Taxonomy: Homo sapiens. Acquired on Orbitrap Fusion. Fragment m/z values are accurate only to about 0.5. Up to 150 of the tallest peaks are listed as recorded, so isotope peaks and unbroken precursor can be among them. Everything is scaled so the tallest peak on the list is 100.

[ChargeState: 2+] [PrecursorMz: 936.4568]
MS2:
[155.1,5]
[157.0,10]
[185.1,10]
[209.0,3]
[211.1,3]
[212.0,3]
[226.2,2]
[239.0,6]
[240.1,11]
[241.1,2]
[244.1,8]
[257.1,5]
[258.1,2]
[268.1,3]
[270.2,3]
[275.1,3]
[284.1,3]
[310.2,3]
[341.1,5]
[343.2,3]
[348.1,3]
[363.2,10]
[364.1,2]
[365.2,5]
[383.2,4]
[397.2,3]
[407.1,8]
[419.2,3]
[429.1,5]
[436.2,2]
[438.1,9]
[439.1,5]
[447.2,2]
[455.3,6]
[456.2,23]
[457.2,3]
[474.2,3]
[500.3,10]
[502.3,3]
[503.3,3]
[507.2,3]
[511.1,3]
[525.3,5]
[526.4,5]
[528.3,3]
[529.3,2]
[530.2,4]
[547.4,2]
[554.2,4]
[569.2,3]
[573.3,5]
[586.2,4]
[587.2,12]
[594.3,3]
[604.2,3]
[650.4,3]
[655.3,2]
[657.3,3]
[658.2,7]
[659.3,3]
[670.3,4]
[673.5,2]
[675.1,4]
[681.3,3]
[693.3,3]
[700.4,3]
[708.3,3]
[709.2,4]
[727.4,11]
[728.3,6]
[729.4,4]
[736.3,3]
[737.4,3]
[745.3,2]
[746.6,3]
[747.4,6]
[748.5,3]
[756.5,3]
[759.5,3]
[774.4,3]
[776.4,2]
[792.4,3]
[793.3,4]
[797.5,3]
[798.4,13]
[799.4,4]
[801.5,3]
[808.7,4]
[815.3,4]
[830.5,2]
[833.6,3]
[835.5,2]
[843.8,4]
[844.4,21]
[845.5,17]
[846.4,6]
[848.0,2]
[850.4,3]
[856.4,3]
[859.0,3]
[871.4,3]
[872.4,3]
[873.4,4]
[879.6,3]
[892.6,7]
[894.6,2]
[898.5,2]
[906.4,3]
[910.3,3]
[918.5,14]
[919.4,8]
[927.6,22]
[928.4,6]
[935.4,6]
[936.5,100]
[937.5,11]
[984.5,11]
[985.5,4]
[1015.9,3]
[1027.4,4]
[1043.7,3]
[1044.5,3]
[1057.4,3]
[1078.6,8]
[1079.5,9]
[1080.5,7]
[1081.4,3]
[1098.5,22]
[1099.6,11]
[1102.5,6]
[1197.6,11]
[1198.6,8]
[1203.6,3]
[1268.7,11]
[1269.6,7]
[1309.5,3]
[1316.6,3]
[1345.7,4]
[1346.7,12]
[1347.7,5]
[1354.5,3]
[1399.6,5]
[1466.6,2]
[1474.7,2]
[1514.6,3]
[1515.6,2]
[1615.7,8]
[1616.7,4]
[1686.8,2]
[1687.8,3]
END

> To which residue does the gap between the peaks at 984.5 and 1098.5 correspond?
The spacing comes out at 114.0. That corresponds to asparagine (N), residue mass 114.0.

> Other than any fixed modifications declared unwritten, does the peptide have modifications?
Yes, as follows: a heavy SILAC label on K17.

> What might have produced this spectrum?
QQTDMAVNWAGGLHHAK(+8.01) 99%

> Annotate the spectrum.
155.1 (y1) | 226.2 (y2) | 239.0 (b2-H2O) | 240.1 (b2-NH3) | 257.1 (b2) | 341.1 (b3-NH3) | 363.2 (y3) | 364.1 (y3 M+1) | 456.2 (b4-NH3) | 457.2 (b4-NH3 M+1) | 500.3 (y4) | 586.2 (b5-H2O) | 587.2 (b5-NH3) | 604.2 (b5) | 657.3 (b6-H2O) | 658.2 (b6-NH3) | 659.3 (b6-NH3 M+1) | 670.3 (y6) | 700.4 (y13^2) | 727.4 (y7) | 728.3 (y7 M+1) | 774.4 (b7) | 798.4 (y8) | 799.4 (y8 M+1) | 872.4 (y16^2) | 927.6 (parent-H2O^2) | 984.5 (y9) | 985.5 (y9 M+1) | 1057.4 (b9-NH3) | 1098.5 (y10) | 1099.6 (y10 M+1) | 1197.6 (y11) | 1198.6 (y11 M+1) | 1268.7 (y12) | 1269.6 (y12 M+1) | 1399.6 (y13) | 1514.6 (y14) | 1515.6 (y14 M+1) | 1615.7 (y15) | 1616.7 (y15 M+1)

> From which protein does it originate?
Histone deacetylase 2 (HDAC2, Q92769), residues 128 to 144.

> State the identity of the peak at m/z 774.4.
That's b7 at m/z 774.4, in other words the first 7 residues (QQTDMAV), charge 1+.

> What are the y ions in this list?
y1, y2, y3, y4, y6, y7, y8, y9, y10, y11, y12, y13, y14, y15 and y16.